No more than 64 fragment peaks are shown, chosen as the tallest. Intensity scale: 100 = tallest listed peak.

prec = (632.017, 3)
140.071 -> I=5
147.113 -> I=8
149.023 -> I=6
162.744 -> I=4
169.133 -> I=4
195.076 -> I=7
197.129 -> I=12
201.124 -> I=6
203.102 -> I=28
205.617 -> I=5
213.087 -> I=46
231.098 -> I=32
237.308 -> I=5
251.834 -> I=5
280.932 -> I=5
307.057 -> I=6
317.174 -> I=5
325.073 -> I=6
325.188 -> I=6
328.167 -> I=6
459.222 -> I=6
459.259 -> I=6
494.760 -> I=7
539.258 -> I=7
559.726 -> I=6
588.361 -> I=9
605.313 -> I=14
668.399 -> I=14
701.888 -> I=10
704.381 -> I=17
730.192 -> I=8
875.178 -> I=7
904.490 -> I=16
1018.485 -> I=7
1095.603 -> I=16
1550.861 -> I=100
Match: ETIPVMKPTQTPPEVVK (prob. 0.90)
Modified residues: none; Chemical formula: C85H144N20O26S; Calculated mass: 1893.0281 Da; Intensity explained: 61%; Cleavages seen: 5 of 16; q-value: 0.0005; Organism: Mus musculus; Neutral mass: 1893.029 Da; Order taken from the database: E1-T2, P4-K7, P8-T11, P12-V16
Fragment annotation: 147.113 (y1) | 169.133 (internal-PV-CO) | 197.129 (internal-PV) | 203.102 (a2) | 213.087 (b2-H2O) | 231.098 (b2) | 328.167 (internal-PVM) | 605.313 (b11-NH3++) | 668.399 (y6) | 1095.603 (y10) | 1550.861 (y14)

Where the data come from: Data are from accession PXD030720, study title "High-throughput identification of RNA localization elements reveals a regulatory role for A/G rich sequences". Material from Mus musculus was analysed. Conditions of this sample: material: RNA pull-down eluate from differentiated neuronal cell lysate; extract: desthiobiotinylated RNA affinity purification. Cleavage enzyme: trypsin. Tandem mass spectra were obtained on Q Exactive HF. Note that fragments of known charge are reported as if singly charged.